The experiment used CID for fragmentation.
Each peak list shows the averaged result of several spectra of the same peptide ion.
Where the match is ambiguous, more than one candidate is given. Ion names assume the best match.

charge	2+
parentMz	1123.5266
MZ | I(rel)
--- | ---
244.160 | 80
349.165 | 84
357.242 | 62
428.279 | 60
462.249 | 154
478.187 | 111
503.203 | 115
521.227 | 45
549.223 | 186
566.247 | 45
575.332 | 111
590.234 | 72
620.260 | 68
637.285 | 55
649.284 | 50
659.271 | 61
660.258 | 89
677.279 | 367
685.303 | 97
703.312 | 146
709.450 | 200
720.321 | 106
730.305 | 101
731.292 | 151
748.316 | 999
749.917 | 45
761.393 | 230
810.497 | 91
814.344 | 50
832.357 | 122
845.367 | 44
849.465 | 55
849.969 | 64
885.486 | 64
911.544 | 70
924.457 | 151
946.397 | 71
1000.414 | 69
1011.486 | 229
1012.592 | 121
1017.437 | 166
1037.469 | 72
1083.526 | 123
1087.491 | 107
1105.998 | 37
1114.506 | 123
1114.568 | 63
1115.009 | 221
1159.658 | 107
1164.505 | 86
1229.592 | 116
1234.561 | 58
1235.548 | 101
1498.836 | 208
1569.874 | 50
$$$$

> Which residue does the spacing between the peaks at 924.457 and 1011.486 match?
A gap of 87.029 fits serine (S), residue mass 87.032.

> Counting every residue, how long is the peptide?
Residues: 21.

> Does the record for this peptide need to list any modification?
No, none to report.

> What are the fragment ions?
349.17: y3+; 462.25: y4+; 575.33: y5+; 761.39: y7+; 924.46: y8+; 1011.49: y9+; 1229.59: y11+; 1037.47: y19++; 503.20: b5+; 590.23: b6+; 703.31: b7+; 832.36: b8+; 946.40: b9+; 1017.44: b10+; 1164.51: b11+; 1235.55: b12+; 685.30: b7-H2O+; 814.34: b8-H2O+; 1000.41: b10-NH3+; 1114.51: prec-H2O++; 1115.01: prec-NH3++

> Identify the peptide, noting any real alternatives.
ATSNESLENAFASYGEILDSK (prob. 99%)

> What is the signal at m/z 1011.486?
mz=1011.486; ion=y9+; description=the last 9 residues (SYGEILDSK), charge 1+